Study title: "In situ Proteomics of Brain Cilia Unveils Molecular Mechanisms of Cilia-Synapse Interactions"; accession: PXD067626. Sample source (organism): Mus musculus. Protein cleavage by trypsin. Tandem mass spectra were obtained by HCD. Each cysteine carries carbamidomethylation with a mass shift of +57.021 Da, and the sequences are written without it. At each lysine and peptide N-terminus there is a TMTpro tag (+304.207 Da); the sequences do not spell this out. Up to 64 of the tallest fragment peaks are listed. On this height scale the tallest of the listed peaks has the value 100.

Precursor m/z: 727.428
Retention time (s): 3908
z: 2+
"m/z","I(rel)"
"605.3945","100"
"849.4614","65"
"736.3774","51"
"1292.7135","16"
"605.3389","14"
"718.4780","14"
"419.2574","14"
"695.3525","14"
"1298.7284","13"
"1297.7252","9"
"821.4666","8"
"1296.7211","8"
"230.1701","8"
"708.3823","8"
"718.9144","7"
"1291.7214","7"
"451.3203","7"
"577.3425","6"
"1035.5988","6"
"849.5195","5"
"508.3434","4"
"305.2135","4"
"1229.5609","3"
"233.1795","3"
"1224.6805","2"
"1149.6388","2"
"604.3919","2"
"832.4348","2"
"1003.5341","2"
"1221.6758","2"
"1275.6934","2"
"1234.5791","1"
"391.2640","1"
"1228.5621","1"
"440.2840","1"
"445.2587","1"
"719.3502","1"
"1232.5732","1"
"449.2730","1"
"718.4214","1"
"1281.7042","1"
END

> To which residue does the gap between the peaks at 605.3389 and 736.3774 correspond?
The two peaks differ by 131.0385; this matches methionine (M), residue mass 131.0405.

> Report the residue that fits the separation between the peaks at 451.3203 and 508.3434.
The gap is 57.0231, which matches glycine (G), residue mass 57.0215.

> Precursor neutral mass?
Evaluating 2 × (m/z − 1.00728) gives 1452.841 Da.

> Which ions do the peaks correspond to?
[(451.32, "y(1) +K"), (508.34, "y(2) +G"), (605.39, "y(3) +P"), (718.48, "y(4) +I"), (849.52, "y(5) +M"), (1035.60, "y(6) +W"), (419.26, "b(1) +N"), (605.34, "b(2) +W"), (736.38, "b(3) +M"), (849.46, "b(4) +I"), (1003.53, "b(6) +PG"), (719.35, "b(3)-NH3"), (832.43, "b(4)-NH3"), (391.26, "a(1)"), (577.34, "a(2)"), (708.38, "a(3)"), (821.47, "a(4)"), (718.42, "prec-H2O^2+"), (718.91, "prec-NH3^2+"), (305.21, "whole tag")]

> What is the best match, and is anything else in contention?
NWMIPGK [near certain]

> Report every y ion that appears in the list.
y1, y2, y3, y4, y5 and y6.